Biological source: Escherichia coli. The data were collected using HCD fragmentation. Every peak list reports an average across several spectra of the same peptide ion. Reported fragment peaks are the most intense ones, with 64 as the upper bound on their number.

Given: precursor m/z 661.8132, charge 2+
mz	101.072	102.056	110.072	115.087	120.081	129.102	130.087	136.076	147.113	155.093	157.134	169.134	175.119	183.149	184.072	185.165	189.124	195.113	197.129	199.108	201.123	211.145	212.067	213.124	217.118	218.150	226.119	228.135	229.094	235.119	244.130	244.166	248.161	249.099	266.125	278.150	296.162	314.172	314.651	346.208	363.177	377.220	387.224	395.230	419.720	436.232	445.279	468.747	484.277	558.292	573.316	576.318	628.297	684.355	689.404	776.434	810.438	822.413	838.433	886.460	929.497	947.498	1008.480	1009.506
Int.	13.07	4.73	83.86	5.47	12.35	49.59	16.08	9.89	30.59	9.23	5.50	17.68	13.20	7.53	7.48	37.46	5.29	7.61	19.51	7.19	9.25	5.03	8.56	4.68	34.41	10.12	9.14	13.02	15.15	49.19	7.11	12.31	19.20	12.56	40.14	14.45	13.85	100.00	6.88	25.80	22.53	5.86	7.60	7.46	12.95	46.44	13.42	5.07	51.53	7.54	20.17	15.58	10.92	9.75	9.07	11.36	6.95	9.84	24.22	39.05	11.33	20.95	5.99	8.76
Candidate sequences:
#1 NNM[Oxidation]GNSLMVGAAK (0.99)
Modifications: oxidation on M3 | Chemical formula: C52H91N17O19S2 | Order not shown by the fragments: G4-N5, G10-A11
Fragment annotation: y1 147.113; y2 218.150; y4 346.208; y5 445.279; y6 576.318; y7 689.404; y8 776.434; y10 947.498; b2 229.094; y1-18 129.102; y1-17 130.087; y2-17 201.123; y10-18 929.497; b2-17 212.067